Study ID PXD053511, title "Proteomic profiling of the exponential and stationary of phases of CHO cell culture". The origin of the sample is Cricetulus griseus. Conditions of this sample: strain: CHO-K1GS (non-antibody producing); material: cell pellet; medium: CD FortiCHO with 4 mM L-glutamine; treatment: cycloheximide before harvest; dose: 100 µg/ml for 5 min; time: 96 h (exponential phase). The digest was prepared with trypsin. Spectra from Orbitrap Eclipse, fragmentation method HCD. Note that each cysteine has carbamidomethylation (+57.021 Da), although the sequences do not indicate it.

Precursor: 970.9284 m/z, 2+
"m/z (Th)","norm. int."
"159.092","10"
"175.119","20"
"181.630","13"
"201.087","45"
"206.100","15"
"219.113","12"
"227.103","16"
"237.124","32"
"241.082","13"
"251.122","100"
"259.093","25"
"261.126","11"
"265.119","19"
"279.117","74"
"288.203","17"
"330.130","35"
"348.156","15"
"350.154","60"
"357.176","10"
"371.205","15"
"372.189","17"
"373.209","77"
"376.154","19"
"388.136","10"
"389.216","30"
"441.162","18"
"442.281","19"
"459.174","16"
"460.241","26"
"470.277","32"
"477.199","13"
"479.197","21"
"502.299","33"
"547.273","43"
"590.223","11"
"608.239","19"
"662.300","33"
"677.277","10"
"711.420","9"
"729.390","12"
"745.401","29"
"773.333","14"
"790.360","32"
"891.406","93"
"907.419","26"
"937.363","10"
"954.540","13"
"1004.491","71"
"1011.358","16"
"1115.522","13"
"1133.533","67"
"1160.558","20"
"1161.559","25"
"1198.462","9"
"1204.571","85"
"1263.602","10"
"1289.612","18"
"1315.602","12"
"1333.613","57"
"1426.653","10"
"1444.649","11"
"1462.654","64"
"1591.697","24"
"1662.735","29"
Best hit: MFAEEEAELTQDSSPEK 0.99
Chemical formula: C81H125N19O34S
Precursor mass error: +3.4 ppm
Matched intensity: 70%
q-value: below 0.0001
Neutral mass: 1939.842 Da
Order taken from the database: M1-F2, P15-K17
Assigned peaks:
m/z 201.087: int. AE
m/z 219.113: int. FA
m/z 227.103: int. PE
m/z 241.082: int. EE-18
m/z 251.122: a_2
m/z 259.093: int. EE
m/z 279.117: b_2
m/z 330.130: int. AEE
m/z 348.156: int. FAE
m/z 350.154: b_3
m/z 373.209: y_3
m/z 388.136: int. EEE
m/z 459.174: int. AEEE
m/z 460.241: y_4
m/z 477.199: int. FAEE
m/z 479.197: b_4
m/z 547.273: y_5
m/z 590.223: b_5-18
m/z 608.239: b_5
m/z 662.300: y_6
m/z 773.333: y_7-17
m/z 790.360: y_7
m/z 891.406: y_8
m/z 937.363: b_8
m/z 1004.491: y_9
m/z 1115.522: y_10-18
m/z 1133.533: y_10
m/z 1204.571: y_11
m/z 1315.602: y_12-18
m/z 1333.613: y_12
m/z 1444.649: y_13-18
m/z 1462.654: y_13
m/z 1591.697: y_14
m/z 1662.735: y_15